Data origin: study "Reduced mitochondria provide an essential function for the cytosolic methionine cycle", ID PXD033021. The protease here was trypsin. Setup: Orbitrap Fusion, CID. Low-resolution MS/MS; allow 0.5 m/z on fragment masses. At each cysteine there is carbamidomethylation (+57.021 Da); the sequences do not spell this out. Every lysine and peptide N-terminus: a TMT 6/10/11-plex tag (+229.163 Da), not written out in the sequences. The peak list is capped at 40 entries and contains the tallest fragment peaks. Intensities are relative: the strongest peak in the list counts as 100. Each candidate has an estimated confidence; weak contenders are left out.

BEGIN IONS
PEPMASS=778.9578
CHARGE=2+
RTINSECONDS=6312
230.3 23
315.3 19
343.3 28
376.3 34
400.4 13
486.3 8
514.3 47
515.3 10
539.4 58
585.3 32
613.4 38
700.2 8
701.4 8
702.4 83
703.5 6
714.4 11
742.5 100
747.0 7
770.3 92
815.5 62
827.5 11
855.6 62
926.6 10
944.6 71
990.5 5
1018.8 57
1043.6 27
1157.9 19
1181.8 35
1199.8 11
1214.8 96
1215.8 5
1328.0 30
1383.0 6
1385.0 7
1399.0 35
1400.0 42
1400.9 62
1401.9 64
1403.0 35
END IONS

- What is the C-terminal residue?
  The residue is lysine (K).

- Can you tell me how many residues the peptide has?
  A total of 9 residues.

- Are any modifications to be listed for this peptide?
  Modifications to report: none.

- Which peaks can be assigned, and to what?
  315.3 -> a1, 343.3 -> b1, 376.3 -> y1, 400.4 -> b2, 486.3 -> a3, 514.3 -> b3, 515.3 -> b3 iso1, 539.4 -> y2, 613.4 -> b4, 702.4 -> y3, 703.5 -> y3 iso1, 714.4 -> a5, 742.5 -> b5, 770.3 -> precursor-H2O++, 815.5 -> y4, 827.5 -> a6, 855.6 -> b6, 926.6 -> y5-H2O, 944.6 -> y5, 990.5 -> a7, 1018.8 -> b7, 1043.6 -> y6, 1181.8 -> b8, 1214.8 -> y8, 1215.8 -> y8 iso1

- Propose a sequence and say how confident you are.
  * IGNVEIYYK | 99%